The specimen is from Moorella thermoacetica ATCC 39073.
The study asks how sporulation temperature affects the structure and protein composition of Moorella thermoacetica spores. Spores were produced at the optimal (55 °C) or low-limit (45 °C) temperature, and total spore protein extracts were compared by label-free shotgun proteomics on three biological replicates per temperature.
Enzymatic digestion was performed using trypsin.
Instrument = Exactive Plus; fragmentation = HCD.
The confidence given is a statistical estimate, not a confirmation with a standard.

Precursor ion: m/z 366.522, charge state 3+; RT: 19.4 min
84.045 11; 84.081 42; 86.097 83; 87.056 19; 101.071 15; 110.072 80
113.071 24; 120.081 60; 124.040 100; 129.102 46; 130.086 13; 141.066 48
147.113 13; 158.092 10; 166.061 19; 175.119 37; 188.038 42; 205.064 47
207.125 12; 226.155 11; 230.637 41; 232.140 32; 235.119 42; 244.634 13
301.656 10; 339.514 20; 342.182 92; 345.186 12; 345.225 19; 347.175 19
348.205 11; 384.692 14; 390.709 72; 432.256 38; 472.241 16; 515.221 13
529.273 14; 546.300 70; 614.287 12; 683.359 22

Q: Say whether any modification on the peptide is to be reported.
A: Yes, namely oxidation on M2.

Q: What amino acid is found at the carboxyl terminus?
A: R (arginine).

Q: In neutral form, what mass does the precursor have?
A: From (m/z − 1.00728) × 3 we get 1096.544 Da.

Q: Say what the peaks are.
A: 175.119 y1+, 232.140 y2+, 345.225 y3+, 432.256 y4+, 546.300 y5+, 683.359 y6+, 342.182 y6++, 390.709 y7++, 205.064 b2+, 158.092 y1-NH3+, 529.273 y5-NH3+, 141.066 b2-CH4SO+, 207.125 internal-PH-CO, 235.119 internal-PH, 348.205 internal-IPH, 86.097 immonium L/I, 87.056 immonium N, 110.072 immonium H

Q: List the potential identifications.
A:
* GM[+15.9949]IPHNSLGR	0.99